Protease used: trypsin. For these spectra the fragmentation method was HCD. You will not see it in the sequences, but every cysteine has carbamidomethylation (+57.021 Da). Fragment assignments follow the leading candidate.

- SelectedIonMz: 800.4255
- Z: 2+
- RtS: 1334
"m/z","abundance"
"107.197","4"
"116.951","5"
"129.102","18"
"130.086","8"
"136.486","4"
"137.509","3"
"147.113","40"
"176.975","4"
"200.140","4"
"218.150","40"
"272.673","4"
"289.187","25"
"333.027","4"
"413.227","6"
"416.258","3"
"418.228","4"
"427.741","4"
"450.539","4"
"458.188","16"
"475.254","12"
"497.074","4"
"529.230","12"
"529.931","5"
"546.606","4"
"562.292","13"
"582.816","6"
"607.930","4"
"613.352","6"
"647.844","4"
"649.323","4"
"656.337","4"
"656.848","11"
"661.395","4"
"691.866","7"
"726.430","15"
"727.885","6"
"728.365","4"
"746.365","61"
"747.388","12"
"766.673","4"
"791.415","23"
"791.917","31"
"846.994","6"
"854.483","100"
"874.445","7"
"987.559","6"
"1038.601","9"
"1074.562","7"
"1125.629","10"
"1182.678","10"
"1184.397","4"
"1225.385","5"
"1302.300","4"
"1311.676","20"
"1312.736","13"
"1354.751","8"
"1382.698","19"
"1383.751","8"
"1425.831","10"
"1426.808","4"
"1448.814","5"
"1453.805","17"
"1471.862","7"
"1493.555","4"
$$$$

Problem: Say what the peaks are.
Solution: 129.102 [y1-H2O], 130.086 [y1-NH3], 147.113 [y1], 200.140 [y2-H2O], 218.150 [y2], 289.187 [y3], 413.227 [b4], 418.228 [y4], 427.741 [b8(2+)], 458.188 [int(PSSGE)], 475.254 [y5], 529.230 [int(PSSGEA)], 562.292 [y6], 582.816 [b12-H2O(2+)], 613.352 [b6], 649.323 [y7], 656.337 [b13(2+)], 691.866 [b14(2+)], 726.430 [b7], 727.885 [y14-NH3(2+)], 728.365 [y8-H2O], 746.365 [y8], 791.415 [precursor-H2O(2+)], 791.917 [precursor-NH3(2+)], 854.483 [b8], 1074.562 [y11], 1311.676 [b13], 1382.698 [b14], 1453.805 [y14-H2O]

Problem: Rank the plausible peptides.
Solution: GAQRLSLQPSSGEAAK [99%]

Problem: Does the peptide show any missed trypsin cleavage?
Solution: Count: 1. Location: after R4.

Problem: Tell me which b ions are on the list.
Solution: b4, b6, b7, b8, b13 and b14.

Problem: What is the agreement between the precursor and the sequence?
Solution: Since the calculated m/z is 800.4261, the error works out to -0.7 ppm.